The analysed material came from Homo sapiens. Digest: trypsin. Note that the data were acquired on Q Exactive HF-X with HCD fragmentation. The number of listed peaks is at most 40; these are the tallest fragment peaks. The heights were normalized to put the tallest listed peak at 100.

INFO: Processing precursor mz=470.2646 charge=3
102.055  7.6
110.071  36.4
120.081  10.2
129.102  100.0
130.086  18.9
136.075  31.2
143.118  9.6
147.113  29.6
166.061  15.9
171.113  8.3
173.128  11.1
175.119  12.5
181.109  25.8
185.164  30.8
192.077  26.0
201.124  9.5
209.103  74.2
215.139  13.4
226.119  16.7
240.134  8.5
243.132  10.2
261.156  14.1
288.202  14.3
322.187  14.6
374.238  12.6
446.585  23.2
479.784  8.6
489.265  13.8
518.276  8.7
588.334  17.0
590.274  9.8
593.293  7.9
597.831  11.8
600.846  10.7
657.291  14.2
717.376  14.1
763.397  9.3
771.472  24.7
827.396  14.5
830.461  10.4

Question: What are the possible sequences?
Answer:
* AHLEKLEVDLNK | high

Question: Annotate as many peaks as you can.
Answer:
ion	m/z
Imm-E	102.055
Imm-H	110.071
y1-H2O	129.102
y1-NH3	130.086
y1	147.113
a2	181.109
b2	209.103
internal LE-CO	215.139
b4^2+	226.119
internal LE	243.132
y2	261.156
b3	322.187
y3	374.238
y11^3+	446.585
y8^2+	479.784
y4	489.265
b9^2+	518.276
y5	588.334
y10^2+	600.846
y6	717.376
y7	830.461